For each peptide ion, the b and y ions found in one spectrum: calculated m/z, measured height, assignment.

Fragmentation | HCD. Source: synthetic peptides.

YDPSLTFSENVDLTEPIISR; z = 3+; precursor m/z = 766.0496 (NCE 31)
175.119	14	y1
262.151	2	y2
279.098	14	b2
293.190	18	y5^2
357.711	1	y6^2
375.235	10	y3
488.319	5	y4
522.290	3	y9^2
576.266	7	b5
585.372	100	y5
677.314	8	b6
693.367	2	y12^2
714.414	37	y6
815.462	49	y7
824.383	13	b7
911.415	4	b8
928.546	22	y8
1040.457	1	b9
1043.573	36	y9
1142.642	5	y10
1154.500	4	b10
1256.684	3	y11
1368.595	3	b12
1385.727	1	y12
1619.828	1	y14

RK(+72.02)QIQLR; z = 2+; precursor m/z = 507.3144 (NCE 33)
175.119	100	y1
288.203	13	y2
299.687	8	b4^2
357.224	7	b2
363.716	10	b5^2
416.262	7	y3
420.259	3	b6^2
429.264	3	y6^2
485.283	25	b3
529.346	11	y4
598.367	38	b4
657.404	22	y5
726.426	49	b5
839.510	35	b6
857.520	47	y6

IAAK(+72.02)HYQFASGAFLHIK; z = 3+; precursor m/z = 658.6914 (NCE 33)
147.113	49	y1
185.128	71	b2
260.197	45	y2
397.256	50	y3
442.735	45	b7^2
510.340	14	y4
593.341	18	b5
657.408	33	y5
659.333	18	b12^2
728.445	13	y6
756.404	24	b6
759.896	31	y13^2
785.467	39	y7
859.954	15	y14^2
872.499	100	y8
884.462	37	b7
895.473	35	y15^2
930.991	40	y16^2
943.536	54	y9
1031.531	13	b8
1090.604	35	y10
1218.663	12	y11
1381.726	32	y12

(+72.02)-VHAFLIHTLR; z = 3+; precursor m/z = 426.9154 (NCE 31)
172.097	6	b1
175.119	38	y1
263.658	60	y4^2
288.203	15	y2
309.156	39	b2
320.200	13	y5^2
376.742	17	y6^2
380.193	35	b3
389.251	88	y3
445.748	1	b7^2
450.277	14	y7^2
485.795	26	y8^2
496.272	2	b8^2
526.310	100	y4
527.261	61	b4
552.814	1	b9^2
554.325	19	y9^2
639.394	37	y5
640.345	49	b5
752.478	19	y6
753.429	7	b6
899.546	15	y7
970.583	10	y8

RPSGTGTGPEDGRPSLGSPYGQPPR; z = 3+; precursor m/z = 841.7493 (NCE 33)
175.119	33	y1
369.224	11	y3
407.714	14	y7^2
634.803	24	b13^2
726.845	20	b15^2
734.886	100	y14^2
792.400	14	y15^2
940.448	13	b10
1055.475	65	b11
1078.012	27	b22^2
1184.070	29	y24^2
1255.643	32	y12

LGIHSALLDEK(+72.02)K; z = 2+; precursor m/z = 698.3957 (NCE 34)
147.113	100	y1
171.113	18	b2
347.229	67	y2
421.256	23	b4
476.271	16	y3
556.801	27	y9^2
579.325	23	b6
591.298	18	y4
641.854	15	y11^2
692.409	17	b7
704.383	34	y5
817.467	19	y6
888.504	43	y7
920.520	17	b9
975.536	77	y8
1049.563	26	b10
1249.679	19	b11